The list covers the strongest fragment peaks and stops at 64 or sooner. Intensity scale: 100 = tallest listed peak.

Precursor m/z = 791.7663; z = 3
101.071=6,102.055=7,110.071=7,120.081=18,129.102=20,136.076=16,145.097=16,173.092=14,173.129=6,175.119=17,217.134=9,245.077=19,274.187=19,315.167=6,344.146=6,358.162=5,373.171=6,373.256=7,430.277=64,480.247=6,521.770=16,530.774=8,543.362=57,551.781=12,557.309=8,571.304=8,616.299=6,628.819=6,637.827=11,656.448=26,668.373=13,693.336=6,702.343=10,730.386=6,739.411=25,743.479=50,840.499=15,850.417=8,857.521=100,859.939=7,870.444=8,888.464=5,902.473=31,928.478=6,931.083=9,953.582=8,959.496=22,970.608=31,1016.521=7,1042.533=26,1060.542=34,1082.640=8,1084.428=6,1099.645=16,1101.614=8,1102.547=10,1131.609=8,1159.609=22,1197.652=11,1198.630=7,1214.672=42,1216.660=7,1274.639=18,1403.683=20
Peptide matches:
- TAPRIEAYGTVDELNSLIGVVR [0.99]
Calculated monoisotopic mass: 2372.2700 Da | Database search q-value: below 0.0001 | Protein match: Corrinoid adenosyltransferase (Amuc_0913, B2UQL0) | Protein positions: 24-45 | Taxon: Akkermansia muciniphila | Order not shown by the fragments: T1-A2, P3-E6
Fragment matches:
175.119 → y_1
274.187 → y_2
373.256 → y_3
430.277 → y_4
543.362 → y_5
656.448 → y_6
743.479 → y_7
857.521 → y_8
970.608 → y_9
1099.645 → y_10
1214.672 → y_11
173.092 → b_2
668.373 → b_6
739.411 → b_7
902.473 → b_8
959.496 → b_9
480.247 → b_9^2
1060.542 → b_10
530.774 → b_10^2
1159.609 → b_11
1274.639 → b_12
637.827 → b_12^2
1403.683 → b_13
702.343 → b_13^2
840.499 → y_8-17
953.582 → y_9-17
1197.652 → y_11-17
1042.533 → b_10-18
521.770 → b_10-18^2
571.304 → b_11-18^2
628.819 → b_12-18^2
693.336 → b_13-18^2
850.417 → b_16-18^2
145.097 → a_2
1131.609 → a_11
245.077 → DE internal
315.167 → LNS internal
344.146 → VDE internal
358.162 → DEL internal
373.171 → GTVD internal
730.386 → PRIEAY internal
102.055 → immonium E
136.076 → immonium Y

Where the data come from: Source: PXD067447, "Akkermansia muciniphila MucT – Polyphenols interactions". Origin (species): Akkermansia muciniphila ATCC BAA-835. Sample details: strain: MucT (ATCC BAA-835); material: cells; medium: basal medium; treatment: vehicle control; time: 12 h. Protease for the digest: trypsin. MS2 spectra: HCD, acquired on Orbitrap Exploris 480.